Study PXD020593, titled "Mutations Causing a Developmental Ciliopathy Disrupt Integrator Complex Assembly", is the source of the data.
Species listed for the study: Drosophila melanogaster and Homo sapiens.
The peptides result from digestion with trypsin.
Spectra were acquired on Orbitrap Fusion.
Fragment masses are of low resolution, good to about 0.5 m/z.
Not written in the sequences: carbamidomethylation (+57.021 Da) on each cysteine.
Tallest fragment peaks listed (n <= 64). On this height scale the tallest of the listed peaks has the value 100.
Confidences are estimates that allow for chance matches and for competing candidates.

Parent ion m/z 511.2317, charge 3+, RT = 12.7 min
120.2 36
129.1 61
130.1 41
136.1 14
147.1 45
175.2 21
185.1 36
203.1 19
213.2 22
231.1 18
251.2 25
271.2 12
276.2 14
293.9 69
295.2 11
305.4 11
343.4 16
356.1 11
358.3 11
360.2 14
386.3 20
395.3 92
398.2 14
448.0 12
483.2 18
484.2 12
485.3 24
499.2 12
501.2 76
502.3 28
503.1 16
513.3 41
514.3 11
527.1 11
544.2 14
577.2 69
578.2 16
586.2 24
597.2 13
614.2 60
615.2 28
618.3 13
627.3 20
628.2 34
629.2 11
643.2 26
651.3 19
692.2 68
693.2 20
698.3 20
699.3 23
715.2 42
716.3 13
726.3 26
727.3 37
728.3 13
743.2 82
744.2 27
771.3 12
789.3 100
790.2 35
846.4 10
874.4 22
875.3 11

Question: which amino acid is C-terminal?
Lysine, i.e. K.

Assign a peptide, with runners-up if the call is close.
DDNRLEPDGCNVK [confident, 99%]

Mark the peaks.
147.1,y(1)
231.1,b(2)
251.2,b(4)++
360.2,y(3)
395.3,y(7)++
501.2,b(4)
502.3,b(4) M+1
577.2,y(5)
578.2,y(5) M+1
597.2,b(5)-NH3
614.2,b(5)
615.2,b(5) M+1
651.3,y(11)++
692.2,y(6)
743.2,b(6)
744.2,b(6) M+1
789.3,y(7)
790.2,y(7) M+1